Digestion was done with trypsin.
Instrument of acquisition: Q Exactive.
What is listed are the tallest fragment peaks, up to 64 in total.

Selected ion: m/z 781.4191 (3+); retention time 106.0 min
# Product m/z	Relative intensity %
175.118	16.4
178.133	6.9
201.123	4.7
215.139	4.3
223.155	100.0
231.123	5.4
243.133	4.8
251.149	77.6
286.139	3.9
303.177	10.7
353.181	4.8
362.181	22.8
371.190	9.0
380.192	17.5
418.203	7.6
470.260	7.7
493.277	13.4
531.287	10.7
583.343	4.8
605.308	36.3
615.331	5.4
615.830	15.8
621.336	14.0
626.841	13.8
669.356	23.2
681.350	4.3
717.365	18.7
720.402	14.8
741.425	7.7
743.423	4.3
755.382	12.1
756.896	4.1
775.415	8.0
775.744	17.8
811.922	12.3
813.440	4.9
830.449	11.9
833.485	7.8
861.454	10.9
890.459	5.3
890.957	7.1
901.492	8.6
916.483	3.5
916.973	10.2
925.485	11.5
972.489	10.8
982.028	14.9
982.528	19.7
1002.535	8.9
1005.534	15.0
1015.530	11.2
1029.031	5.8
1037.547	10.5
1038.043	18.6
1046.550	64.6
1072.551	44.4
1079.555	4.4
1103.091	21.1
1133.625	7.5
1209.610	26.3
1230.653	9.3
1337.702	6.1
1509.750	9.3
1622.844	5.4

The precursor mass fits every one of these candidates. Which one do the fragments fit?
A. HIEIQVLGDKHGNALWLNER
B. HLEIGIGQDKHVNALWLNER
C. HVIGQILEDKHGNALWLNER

(A)
Matched b and y ions: 31 for A, 19 for B and 17 for C.

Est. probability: 99%
Peak assignments:
175.118  y1
215.139  int IE-CO
223.155  a2
243.133  int IE
251.149  b2
286.139  int LGD
353.181  int EIQ-H2O
362.181  b3-H2O
371.190  int EIQ
380.192  b3
418.203  y3
470.260  int EIQV
493.277  b4
531.287  y4
605.308  y10²⁺
621.336  b5
626.841  b11-H2O²⁺
669.356  y11²⁺
717.365  y5
720.402  b6
755.382  y13²⁺
756.896  b14²⁺
775.415  prec-H2O³⁺
775.744  prec-NH3³⁺
811.922  y14²⁺
813.440  b15²⁺
830.449  y6
833.485  b7
861.454  y15²⁺
901.492  y7
916.483  y16-H2O²⁺
916.973  y16-NH3²⁺
925.485  y16²⁺
982.028  y17²⁺
982.528  y17²⁺ isotope
1005.534  b9
1015.530  y8
1037.547  y18-H2O²⁺
1038.043  y18-NH3²⁺
1046.550  y18²⁺
1072.551  y9
1103.091  y19²⁺
1133.625  b10
1209.610  y10
1337.702  y11
1509.750  y13
1622.844  y14